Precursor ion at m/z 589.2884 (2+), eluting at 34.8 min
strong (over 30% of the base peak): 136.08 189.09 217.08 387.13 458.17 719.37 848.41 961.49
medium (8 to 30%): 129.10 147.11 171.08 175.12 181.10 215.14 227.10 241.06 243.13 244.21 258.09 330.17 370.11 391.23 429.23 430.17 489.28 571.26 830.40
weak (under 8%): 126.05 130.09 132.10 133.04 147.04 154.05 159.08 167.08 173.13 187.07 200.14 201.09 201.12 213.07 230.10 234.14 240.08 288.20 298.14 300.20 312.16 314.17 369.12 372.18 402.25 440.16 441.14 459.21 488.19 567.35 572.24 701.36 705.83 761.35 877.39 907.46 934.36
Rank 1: SEIEETSNIR 0.99
Formula: C47H80N14O21; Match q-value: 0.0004; Protein match: Uncharacterized protein (EHI_049950, C4LUJ3); Organism: Entamoeba histolytica; Residues whose order the peaks leave open: S1-E2, E5-T6
Annotated peaks: 175.12: y1, 189.09: a2, 215.14: EI-CO internal, 217.08: b2, 243.13: EI internal, 288.20: y2, 312.16: b3-H2O, 330.17: b3, 372.18: EIE internal, 402.25: y3, 459.21: b4, 489.28: y4, 701.36: y6-H2O, 719.37: y6, 830.40: y7-H2O, 848.41: y7, 961.49: y8

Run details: The sample was prepared from Entamoeba histolytica HM-1:IMSS. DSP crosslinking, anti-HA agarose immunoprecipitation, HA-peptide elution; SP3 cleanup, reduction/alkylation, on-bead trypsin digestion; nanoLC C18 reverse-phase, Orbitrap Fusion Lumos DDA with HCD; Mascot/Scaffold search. The sample: strain: HM-1:IMSS; material: trophozoites; genotype: empty vector (pEhEx-HA mock); treatment: DSP crosslinking; medium: BIS medium; extract: anti-HA co-immunoprecipitation eluate. The protease here was trypsin. The experiment used Orbitrap Fusion Lumos as its mass spectrometer.